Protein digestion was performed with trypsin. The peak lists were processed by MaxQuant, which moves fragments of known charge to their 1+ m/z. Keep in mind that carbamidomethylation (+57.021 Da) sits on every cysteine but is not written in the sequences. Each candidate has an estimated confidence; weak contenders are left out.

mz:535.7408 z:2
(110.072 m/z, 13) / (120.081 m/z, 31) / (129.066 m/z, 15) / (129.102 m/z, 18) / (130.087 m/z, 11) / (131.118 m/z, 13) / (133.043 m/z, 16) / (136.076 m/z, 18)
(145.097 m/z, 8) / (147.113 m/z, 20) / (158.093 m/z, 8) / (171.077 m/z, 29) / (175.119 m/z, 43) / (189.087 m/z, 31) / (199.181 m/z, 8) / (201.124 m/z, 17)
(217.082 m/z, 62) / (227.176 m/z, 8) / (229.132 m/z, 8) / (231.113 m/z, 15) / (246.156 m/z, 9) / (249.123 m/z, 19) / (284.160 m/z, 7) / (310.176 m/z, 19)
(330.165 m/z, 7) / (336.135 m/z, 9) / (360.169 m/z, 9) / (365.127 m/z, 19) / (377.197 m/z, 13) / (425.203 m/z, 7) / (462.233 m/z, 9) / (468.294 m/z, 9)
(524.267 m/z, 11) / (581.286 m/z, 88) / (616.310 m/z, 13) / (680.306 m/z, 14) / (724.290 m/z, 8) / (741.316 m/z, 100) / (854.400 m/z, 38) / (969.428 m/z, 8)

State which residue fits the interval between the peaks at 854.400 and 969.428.
The gap comes to 115.028. The residue that fits is aspartate (D), residue mass 115.027.

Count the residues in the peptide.
Number of residues: 9.

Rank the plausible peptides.
TDLCGFMAR
Confidence: very strong, 99%

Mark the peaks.
120.08 (imm F) | 133.04 (imm C(cam)) | 158.09 (y1-NH3) | 175.12 (y1) | 189.09 (a2) | 217.08 (b2) | 229.13 (y2-NH3) | 246.16 (y2) | 330.17 (b3) | 336.14 (int. GFM) | 360.17 (y3-NH3) | 365.13 (int. CGF) | 377.20 (y3) | 524.27 (y4) | 581.29 (y5) | 724.29 (y6-NH3) | 741.32 (y6) | 854.40 (y7) | 969.43 (y8)

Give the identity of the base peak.
Peak m/z 741.316 -> y6: the last 6 residues (CGFMAR), charge 1+.

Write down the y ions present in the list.
y1, y2, y3, y4, y5, y6, y7 and y8.